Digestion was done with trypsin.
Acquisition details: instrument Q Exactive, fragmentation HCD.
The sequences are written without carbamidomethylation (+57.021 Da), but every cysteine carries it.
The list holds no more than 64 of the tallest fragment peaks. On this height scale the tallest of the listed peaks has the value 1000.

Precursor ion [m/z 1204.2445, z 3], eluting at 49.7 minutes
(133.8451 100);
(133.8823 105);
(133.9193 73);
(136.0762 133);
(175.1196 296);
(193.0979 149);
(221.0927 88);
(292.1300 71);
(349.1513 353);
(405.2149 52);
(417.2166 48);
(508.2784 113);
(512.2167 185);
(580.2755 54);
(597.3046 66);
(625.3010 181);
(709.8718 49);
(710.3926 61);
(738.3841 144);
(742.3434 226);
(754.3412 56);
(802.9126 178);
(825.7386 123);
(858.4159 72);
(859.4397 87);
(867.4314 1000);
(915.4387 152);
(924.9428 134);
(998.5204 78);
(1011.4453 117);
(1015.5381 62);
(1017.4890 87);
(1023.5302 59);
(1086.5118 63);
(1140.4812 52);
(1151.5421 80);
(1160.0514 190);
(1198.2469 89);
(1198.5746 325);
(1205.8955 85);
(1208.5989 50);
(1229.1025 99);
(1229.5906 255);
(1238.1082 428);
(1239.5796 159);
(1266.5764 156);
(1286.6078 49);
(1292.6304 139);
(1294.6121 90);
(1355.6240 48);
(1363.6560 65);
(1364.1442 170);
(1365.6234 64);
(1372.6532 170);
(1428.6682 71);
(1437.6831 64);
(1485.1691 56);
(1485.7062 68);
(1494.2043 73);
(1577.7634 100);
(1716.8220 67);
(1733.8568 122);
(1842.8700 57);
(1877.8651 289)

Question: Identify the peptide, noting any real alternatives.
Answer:
- GYQYLLEPGDFRHWN[Deamidated]EWGAFQPQMQSLRR	confident, 98%

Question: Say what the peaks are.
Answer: immonium Y (136.0762) | y1 (175.1196) | a2 (193.0979) | b2 (221.0927) | internal YQ (292.1300) | b3 (349.1513) | internal QYL (405.2149) | y8²⁺ (508.2784) | b4 (512.2167) | a5 (597.3046) | b5 (625.3010) | y12²⁺ (709.8718) | a6 (710.3926) | b6 (738.3841) | y13²⁺ (802.9126) | b7 (867.4314) | y15²⁺ (924.9428) | y8-NH3 (998.5204) | y17²⁺ (1086.5118) | precursor-H2O³⁺ (1198.2469) | precursor-NH3³⁺ (1198.5746) | y19-H2O²⁺ (1229.1025) | y19-NH3²⁺ (1229.5906) | y19²⁺ (1238.1082) | b11-NH3 (1266.5764) | y20-H2O²⁺ (1286.6078) | y22-H2O²⁺ (1363.6560) | y22-NH3²⁺ (1364.1442) | y22²⁺ (1372.6532) | y23-NH3²⁺ (1428.6682) | y14-NH3 (1716.8220) | y14 (1733.8568) | b15 (1877.8651)